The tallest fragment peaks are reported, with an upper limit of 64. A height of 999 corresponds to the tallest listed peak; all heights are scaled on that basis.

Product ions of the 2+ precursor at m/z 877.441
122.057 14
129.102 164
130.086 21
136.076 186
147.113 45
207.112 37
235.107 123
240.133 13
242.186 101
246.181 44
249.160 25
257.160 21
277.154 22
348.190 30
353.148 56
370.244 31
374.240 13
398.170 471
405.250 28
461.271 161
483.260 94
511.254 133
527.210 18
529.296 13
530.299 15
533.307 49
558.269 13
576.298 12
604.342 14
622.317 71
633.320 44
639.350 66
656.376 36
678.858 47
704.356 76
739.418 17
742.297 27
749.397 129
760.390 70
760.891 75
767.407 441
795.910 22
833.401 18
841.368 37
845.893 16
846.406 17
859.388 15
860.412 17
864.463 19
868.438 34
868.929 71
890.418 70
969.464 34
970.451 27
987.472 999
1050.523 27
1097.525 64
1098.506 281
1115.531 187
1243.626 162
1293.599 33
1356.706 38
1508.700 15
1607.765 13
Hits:
* YAYLKQPGEAGDSQVK: almost certain, 99%
PTMs: none
Formula: C78H120N20O26
Share of listed intensity explained: 95%
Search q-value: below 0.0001
Order not shown by the fragments: none
Marked peaks: 147.113 y1, 246.181 y2, 374.240 y3, 461.271 y4, 576.298 y5, 633.320 y6, 704.356 y7, 833.401 y8, 890.418 y9, 987.472 y10, 1115.531 y11, 558.269 y11 2+, 1243.626 y12, 622.317 y12 2+, 1356.706 y13, 678.858 y13 2+, 760.390 y14 2+, 795.910 y15 2+, 235.107 b2, 398.170 b3, 511.254 b4, 639.350 b5, 767.407 b6, 864.463 b7, 1050.523 b9, 1293.599 b12, 1508.700 b14, 1607.765 b15, 129.102 y1-H2O, 130.086 y1-NH3, 969.464 y10-H2O, 970.451 y10-NH3, 1097.525 y11-H2O, 1098.506 y11-NH3, 749.397 b6-H2O, 207.112 a2, 483.260 a4, 739.418 a6, 868.438 precursor-H2O 2+, 868.929 precursor-NH3 2+, 242.186 internal LK, 249.160 internal YL-CO, 257.160 internal KQ, 277.154 internal YL, 348.190 internal AYL, 370.244 internal LKQ, 405.250 internal YLK, 527.210 internal PGEAGD, 533.307 internal YLKQ, 136.076 imm(Y), 760.891 y14 2+ isotope

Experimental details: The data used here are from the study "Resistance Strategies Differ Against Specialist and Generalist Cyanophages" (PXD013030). Recorded for this sample: organism: Synechococcus; treatment: uninfected. enzyme=trypsin. Acquired on Q Exactive with HCD.